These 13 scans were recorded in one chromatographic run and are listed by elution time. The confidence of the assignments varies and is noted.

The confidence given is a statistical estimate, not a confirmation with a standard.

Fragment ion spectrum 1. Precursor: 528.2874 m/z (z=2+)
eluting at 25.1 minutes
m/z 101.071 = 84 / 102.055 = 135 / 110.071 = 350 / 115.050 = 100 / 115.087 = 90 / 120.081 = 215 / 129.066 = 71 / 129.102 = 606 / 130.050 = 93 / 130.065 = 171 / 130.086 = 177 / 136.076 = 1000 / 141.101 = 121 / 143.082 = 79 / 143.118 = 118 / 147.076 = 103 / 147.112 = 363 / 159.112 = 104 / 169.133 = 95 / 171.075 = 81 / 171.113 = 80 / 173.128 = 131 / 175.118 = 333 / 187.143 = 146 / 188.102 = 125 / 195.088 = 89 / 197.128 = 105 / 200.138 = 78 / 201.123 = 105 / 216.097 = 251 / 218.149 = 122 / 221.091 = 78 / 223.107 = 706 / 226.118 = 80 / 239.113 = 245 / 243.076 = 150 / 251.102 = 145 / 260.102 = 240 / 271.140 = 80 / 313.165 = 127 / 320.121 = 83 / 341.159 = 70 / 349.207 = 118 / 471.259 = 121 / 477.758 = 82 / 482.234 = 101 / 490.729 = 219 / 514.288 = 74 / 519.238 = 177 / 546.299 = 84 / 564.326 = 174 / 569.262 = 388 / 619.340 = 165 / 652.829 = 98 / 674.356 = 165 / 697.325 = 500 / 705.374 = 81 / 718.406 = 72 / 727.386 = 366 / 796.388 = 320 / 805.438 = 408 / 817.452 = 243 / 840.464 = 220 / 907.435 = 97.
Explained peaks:
147.112  y1 +K
817.452  y8
477.758  y9++ +H
239.113  b2 +TH
796.388  b8
129.102  y1-H2O
130.086  y1-NH3
341.159  b7-H2O++
110.071  immonium H
120.081  immonium F
Best match: THAFAGNPLK, 0.35; or something else, 0.65

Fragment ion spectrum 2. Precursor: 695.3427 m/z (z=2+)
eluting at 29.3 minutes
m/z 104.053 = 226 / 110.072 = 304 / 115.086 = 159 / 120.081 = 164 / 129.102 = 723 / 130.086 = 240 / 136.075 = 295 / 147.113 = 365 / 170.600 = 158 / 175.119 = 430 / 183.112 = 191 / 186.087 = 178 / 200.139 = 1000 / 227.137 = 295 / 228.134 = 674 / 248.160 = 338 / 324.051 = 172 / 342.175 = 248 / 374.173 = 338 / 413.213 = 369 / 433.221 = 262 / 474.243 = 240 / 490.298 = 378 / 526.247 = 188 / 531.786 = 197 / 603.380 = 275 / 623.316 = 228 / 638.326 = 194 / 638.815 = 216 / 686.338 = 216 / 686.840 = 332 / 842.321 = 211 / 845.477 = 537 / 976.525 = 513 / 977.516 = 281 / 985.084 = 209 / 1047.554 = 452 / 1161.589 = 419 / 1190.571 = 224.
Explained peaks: nothing assigned
Best match: no peptide assigned

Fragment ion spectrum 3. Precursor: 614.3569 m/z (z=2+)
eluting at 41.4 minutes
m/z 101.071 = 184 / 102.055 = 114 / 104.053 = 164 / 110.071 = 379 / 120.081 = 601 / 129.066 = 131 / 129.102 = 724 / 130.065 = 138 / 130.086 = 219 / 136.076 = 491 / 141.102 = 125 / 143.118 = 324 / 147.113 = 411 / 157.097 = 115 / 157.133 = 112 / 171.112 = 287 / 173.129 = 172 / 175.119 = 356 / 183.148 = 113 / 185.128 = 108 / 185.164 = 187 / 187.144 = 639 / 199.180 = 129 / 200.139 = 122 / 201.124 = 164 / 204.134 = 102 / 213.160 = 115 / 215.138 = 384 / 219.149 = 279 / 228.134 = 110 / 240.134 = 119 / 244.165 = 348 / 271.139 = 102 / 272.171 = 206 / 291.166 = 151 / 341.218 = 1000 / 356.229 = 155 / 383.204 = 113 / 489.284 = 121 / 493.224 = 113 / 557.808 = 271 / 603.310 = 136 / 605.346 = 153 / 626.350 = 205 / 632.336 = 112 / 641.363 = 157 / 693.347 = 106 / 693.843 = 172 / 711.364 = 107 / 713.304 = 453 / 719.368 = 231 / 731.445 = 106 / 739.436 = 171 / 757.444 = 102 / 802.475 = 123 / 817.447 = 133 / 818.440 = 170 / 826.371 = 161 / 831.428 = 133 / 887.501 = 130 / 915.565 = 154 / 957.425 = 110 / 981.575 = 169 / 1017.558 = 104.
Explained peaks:
147.113  y1 +K
244.165  y2 +P
341.218  y3 +P
626.350  y6 +GID
739.436  y7 +L
981.575  y8 +K[GG]
489.284  b3 +FVK[GG]
887.501  b7
129.102  y1-H2O
130.086  y1-NH3
219.149  a2
605.346  precursor-H2O++
120.081  immonium F
Best match: FVK[GG]LGIDPPK, 0.80; or something else, 0.20

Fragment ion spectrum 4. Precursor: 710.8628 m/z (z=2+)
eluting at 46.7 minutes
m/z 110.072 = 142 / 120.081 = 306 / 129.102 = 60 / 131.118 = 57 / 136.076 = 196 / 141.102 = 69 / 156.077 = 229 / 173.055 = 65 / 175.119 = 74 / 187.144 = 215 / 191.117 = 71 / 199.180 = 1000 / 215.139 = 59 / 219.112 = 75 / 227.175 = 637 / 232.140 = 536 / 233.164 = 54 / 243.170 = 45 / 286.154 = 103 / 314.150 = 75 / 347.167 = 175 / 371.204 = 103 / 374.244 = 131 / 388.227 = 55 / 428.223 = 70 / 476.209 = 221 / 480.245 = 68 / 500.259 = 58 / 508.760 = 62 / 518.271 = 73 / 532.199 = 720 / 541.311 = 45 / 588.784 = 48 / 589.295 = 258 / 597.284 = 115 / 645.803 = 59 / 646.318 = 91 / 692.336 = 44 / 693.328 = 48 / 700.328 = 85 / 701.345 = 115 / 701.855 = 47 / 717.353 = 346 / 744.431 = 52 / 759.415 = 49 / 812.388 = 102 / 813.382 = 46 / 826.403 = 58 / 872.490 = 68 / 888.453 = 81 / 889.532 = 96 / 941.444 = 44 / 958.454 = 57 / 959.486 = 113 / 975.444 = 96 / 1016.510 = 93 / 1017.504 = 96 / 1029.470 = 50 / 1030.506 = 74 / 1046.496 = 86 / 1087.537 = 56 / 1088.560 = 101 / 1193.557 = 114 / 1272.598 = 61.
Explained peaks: nothing assigned
Best match: unknown

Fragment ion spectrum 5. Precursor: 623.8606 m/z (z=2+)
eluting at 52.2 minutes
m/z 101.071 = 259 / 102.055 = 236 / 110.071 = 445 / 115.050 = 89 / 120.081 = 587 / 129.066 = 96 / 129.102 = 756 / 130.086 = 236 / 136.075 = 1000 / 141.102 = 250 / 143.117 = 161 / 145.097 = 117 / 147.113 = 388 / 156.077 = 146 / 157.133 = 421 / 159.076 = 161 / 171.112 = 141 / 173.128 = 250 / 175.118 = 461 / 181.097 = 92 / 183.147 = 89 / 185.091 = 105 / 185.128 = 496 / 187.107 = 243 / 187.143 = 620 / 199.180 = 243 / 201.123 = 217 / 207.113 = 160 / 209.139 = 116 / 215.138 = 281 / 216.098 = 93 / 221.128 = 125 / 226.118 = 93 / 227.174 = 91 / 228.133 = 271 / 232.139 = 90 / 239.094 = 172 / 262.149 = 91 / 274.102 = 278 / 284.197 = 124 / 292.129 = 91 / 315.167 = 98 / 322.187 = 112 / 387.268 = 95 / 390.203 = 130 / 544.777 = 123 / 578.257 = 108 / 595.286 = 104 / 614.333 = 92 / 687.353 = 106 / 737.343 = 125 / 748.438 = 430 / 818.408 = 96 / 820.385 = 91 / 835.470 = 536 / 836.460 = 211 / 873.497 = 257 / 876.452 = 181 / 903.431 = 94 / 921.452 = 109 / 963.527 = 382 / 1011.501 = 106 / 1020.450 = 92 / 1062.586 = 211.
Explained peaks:
175.118  y1 +R
387.268  y3 +IV
748.438  y6 +PTY
835.470  y7 +S
963.527  y8 +Q
1062.586  y9 +V
185.128  b2 +AI
284.197  b3 +V
157.133  a2
315.167  internal-VQS
101.071  immonium Q
136.075  immonium Y
Best match: AIVQSPTYIVR, 0.85; or something else, 0.15

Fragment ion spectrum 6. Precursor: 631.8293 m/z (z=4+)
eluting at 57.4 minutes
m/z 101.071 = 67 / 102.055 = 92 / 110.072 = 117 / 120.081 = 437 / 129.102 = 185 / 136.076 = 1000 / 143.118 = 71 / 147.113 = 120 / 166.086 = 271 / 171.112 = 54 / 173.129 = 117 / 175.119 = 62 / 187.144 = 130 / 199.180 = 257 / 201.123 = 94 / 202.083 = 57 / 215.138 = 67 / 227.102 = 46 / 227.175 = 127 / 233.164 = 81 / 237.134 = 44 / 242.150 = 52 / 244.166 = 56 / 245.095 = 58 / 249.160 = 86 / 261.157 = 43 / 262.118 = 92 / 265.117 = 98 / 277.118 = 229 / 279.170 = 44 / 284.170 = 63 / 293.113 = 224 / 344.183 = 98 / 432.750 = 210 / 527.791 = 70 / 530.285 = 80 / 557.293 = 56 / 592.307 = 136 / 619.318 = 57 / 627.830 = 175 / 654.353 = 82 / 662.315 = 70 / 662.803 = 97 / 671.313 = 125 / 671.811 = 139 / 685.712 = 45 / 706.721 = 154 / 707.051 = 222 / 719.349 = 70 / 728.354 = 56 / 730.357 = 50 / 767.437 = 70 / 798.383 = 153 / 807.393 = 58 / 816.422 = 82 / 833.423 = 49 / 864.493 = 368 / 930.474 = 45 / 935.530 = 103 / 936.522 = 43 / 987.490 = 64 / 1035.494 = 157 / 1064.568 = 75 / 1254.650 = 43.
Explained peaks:
147.113  y1 +K
284.170  y2 +H
654.353  y5 +EQI
767.437  y6 +L
864.493  y7 +P
432.750  y7++
935.530  y8 +A
1064.568  y9 +E
245.095  b2 +[Acetyl]-MA
129.102  y1-H2O
242.150  internal-AGL
101.071  immonium Q
102.055  immonium E
110.072  immonium H
136.076  immonium Y
Best match: [Acetyl]-MAYEPMKPTKAGLEAPLEQIHK, 0.90

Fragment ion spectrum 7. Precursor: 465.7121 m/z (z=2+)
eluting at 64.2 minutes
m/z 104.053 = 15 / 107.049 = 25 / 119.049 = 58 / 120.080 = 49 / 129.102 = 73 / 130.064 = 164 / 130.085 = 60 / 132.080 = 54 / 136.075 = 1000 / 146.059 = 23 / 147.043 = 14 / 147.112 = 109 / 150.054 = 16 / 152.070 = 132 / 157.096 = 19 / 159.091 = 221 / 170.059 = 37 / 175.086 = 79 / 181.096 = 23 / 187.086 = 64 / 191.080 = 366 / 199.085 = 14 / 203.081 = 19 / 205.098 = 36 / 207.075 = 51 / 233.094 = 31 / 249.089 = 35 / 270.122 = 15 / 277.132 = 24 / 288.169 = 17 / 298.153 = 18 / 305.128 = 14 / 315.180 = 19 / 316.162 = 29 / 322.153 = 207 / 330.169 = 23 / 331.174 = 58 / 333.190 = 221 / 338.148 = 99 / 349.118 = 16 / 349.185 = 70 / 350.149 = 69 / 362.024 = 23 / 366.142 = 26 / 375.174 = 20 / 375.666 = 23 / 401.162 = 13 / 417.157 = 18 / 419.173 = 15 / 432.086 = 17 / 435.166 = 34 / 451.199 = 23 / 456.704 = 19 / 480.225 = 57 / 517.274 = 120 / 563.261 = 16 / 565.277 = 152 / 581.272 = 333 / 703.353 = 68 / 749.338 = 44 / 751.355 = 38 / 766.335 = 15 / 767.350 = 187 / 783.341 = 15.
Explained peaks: nothing assigned
Best match: unidentified

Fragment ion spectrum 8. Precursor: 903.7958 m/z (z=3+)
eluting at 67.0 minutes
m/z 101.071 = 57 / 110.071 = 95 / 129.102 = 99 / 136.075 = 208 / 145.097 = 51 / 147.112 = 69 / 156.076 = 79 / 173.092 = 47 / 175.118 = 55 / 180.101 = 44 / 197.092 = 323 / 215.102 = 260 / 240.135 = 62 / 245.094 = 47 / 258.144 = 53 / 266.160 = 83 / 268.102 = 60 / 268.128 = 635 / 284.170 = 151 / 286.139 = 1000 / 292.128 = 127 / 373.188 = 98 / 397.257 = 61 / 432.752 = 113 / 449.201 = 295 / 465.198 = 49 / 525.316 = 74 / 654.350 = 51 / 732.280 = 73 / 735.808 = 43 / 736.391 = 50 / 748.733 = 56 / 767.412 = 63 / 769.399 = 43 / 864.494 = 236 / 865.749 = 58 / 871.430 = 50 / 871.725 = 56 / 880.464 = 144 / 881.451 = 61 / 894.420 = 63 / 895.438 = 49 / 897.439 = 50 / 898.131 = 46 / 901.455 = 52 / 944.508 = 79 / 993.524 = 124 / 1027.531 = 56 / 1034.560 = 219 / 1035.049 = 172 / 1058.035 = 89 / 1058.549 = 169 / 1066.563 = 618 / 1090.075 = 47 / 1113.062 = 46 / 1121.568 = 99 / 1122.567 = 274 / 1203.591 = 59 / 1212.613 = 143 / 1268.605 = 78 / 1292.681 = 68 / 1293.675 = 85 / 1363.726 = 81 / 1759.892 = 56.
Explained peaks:
147.112  y1 +K
284.170  y2 +H
397.257  y3 +I
525.316  y4 +Q
654.350  y5 +E
864.494  y7 +PL
432.752  y7++
993.524  y8 +E
1122.567  y9 +E
1292.681  y11 +GL
1363.726  y12 +A
245.094  b2 +[Acetyl]-MA
129.102  y1-H2O
266.160  y2-H2O
944.508  y17-NH3++
898.131  precursor-NH3+++
101.071  immonium Q
110.071  immonium H
136.075  immonium Y
1293.675  y11 isotope
Best match: [Acetyl]-MATAYQPMKPGKAGLEEPLEQIHK, 0.90

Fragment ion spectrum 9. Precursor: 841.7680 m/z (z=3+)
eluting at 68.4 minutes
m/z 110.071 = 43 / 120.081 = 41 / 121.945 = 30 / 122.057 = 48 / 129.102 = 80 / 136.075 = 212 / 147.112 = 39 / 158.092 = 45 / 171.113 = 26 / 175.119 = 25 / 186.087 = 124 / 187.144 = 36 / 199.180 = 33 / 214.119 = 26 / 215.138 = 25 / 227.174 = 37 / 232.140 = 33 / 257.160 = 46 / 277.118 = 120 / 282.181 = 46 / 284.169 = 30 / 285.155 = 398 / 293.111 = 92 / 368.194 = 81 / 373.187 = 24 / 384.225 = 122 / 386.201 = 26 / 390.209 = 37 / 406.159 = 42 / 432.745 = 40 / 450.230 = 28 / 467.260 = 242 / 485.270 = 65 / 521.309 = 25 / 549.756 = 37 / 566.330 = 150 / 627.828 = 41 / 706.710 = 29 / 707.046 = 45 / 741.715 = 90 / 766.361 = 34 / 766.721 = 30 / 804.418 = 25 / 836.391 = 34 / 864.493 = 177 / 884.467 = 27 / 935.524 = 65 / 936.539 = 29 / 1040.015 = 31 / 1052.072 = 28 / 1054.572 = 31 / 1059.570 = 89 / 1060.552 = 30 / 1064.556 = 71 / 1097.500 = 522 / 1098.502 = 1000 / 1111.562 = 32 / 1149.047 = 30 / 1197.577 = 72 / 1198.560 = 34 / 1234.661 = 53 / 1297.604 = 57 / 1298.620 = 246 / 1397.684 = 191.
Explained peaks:
147.112  y1 +K
284.169  y2 +H
384.225  y6++
864.493  y7 +P
432.745  y7++
935.524  y8 +A
1064.556  y9 +E
1234.661  y11 +GL
1059.570  y18++
706.710  y18+++
277.118  b2 +[Acetyl]-AY
406.159  b3 +E
129.102  y1-H2O
1111.562  b19-H2O++
110.071  immonium H
136.075  immonium Y
707.046  y18+++ isotope
Best match: [Acetyl]-AYEPM[Oxidation]KPTK[GG]AGLEAPLEQIHK, 0.60; or [Acetyl]-AYEPM[Oxidation]K[GG]PTKAGLEAPLEQIHK, 0.30
The peaks do not settle the modification site.

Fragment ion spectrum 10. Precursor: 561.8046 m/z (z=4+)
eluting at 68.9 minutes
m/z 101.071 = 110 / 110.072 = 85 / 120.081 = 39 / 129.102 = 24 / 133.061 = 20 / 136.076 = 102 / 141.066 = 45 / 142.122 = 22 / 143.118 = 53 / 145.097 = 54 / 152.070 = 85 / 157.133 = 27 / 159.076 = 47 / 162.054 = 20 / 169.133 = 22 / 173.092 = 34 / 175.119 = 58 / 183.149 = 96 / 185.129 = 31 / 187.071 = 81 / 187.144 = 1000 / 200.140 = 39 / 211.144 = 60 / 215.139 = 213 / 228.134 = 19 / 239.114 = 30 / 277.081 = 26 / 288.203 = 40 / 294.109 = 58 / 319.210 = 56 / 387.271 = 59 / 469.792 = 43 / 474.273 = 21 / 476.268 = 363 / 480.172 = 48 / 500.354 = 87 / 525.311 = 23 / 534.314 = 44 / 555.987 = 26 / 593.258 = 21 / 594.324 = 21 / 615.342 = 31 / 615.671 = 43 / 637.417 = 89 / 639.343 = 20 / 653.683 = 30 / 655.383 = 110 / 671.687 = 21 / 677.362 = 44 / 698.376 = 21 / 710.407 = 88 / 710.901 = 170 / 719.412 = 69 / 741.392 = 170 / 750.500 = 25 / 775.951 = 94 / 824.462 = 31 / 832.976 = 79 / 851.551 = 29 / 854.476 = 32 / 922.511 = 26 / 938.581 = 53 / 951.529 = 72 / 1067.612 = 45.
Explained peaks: nothing assigned
Best match: no reliable match

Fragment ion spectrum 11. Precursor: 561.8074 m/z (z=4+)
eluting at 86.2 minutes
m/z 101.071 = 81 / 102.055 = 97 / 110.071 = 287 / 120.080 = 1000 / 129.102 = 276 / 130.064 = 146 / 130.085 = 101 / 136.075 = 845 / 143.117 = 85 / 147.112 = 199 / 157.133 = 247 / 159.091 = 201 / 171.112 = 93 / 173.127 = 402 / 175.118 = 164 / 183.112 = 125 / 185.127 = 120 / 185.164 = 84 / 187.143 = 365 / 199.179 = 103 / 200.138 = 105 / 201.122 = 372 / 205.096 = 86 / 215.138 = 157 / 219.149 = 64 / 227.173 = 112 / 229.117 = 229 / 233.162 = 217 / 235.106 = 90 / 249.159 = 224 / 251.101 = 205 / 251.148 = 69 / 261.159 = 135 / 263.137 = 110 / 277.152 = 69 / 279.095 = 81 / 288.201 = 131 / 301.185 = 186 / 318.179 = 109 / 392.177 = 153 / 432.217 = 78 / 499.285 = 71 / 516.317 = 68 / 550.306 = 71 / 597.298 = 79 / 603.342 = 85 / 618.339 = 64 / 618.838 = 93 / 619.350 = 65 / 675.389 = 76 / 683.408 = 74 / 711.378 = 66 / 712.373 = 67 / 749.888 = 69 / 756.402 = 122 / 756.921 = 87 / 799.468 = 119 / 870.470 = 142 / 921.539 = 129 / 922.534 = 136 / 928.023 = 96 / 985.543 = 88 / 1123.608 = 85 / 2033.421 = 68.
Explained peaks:
147.112  y1 +K
301.185  y3 +PG
516.317  y5 +SK
603.342  y6 +S
799.468  y8 +PV
985.543  y9 +W
618.339  y11++ +IH
870.470  y15++
229.117  b2 +LD
392.177  b3 +Y
129.102  y1-H2O
130.085  y1-NH3
499.285  y5-NH3
201.122  a2
550.306  internal-LIHW
110.071  immonium H
136.075  immonium Y
159.091  immonium W
618.838  y11++ isotope
Best match: LDYLDLYLIHWPVSSKPGK, 0.50; or LDYLDLYIIHWPVSSKPGK, 0.50
These differ only by I and L, which have the same mass.

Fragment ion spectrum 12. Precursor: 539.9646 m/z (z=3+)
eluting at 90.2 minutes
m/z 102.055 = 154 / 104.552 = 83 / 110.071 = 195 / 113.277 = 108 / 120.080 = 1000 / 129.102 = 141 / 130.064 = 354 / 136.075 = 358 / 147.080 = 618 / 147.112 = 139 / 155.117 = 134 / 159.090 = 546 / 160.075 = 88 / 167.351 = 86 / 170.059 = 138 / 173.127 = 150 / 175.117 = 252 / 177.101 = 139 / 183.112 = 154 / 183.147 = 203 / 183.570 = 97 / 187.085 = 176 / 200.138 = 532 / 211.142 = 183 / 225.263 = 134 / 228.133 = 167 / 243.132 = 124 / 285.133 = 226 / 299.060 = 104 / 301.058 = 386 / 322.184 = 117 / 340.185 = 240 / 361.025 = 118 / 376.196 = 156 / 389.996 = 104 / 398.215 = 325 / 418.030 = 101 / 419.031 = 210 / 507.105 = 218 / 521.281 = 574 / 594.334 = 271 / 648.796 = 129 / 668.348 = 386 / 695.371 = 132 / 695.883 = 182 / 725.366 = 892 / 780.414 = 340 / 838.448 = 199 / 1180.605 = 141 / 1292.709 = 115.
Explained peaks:
175.117  y1 +R
322.184  y2 +F
521.281  y5 +GAA
668.348  y6 +F
725.366  y7 +G
838.448  y8 +L
285.133  b2 +FH
398.215  b3 +L
594.334  b5 +PV
780.414  b6 +W
376.196  y3-NH3
183.147  internal-LP-CO
211.142  internal-LP
110.071  immonium H
120.080  immonium F
159.090  immonium W
Best match: FHLPVWLGFGAAFR, 0.90

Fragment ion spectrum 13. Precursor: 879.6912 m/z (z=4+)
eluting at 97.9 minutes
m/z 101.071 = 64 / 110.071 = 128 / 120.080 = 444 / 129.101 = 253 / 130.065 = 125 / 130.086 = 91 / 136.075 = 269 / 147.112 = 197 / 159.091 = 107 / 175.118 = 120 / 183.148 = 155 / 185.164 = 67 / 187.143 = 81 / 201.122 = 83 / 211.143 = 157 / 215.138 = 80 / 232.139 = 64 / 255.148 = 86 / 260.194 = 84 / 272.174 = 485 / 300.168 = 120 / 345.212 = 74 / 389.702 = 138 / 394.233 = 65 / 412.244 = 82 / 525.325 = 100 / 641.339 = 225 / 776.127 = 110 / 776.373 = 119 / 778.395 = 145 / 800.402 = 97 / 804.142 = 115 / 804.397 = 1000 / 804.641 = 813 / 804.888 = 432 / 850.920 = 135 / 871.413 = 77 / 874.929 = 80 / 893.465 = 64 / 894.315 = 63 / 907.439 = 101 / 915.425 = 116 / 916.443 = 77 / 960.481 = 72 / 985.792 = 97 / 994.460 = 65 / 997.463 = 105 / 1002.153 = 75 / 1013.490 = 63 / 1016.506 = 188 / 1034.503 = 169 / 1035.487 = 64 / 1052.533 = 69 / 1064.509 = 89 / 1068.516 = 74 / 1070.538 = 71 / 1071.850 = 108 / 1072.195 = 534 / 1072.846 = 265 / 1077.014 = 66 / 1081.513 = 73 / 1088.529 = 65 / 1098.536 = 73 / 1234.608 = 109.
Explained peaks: nothing assigned
Best match: unassigned

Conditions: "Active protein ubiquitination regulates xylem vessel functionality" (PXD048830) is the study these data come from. In terms of species, the sample is from Arabidopsis thaliana. Recorded for this sample: material: seedling; treatment: dexamethasone (DEX); dose: 10 uM; time: 6 h; medium: Murashige and Skoog medium; extract: ubiquitin remnant (K-ε-GG) peptide immunoprecipitation. The peptides result from digestion with trypsin. Fragmentation was carried out by HCD, with Q Exactive Plus as the instrument.